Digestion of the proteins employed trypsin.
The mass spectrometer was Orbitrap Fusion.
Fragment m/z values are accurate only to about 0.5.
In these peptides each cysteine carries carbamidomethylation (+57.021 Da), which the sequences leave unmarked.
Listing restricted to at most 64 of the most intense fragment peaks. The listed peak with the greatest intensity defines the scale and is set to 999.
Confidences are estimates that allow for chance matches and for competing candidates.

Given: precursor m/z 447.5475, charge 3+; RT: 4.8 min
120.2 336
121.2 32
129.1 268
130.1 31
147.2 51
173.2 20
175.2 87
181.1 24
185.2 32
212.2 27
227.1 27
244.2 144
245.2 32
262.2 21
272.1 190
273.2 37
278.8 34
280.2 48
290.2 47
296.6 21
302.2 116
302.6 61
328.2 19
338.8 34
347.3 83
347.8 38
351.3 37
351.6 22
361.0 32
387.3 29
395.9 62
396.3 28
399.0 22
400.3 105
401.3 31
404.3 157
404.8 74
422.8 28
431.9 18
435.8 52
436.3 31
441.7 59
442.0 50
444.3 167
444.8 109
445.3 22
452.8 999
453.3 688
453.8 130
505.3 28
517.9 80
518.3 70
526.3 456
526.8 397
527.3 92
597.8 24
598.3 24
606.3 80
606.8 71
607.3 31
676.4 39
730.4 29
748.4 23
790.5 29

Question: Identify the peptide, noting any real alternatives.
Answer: ECFPNHRPQR [firm, 99%]

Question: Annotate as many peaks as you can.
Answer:
m/z 120.2: immonium F
m/z 175.2: y1
m/z 272.1: b2-H2O
m/z 290.2: b2
m/z 302.2: y7 3+
m/z 347.3: y5 2+
m/z 400.3: y3
m/z 401.3: y3 13C
m/z 404.3: y6 2+
m/z 452.8: y7 2+
m/z 526.3: y8 2+
m/z 606.3: y9 2+

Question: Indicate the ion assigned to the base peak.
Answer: The ion at m/z 452.8 is y7 2+, corresponding to the last 7 residues (PNHRPQR), charge 2+.

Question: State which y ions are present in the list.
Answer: y1, y3, y5, y6, y7, y8 and y9.

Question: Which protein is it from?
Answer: CxxC-x17-CxxC domain-containing protein (Nmar_0298, A9A410), residues 37 to 46.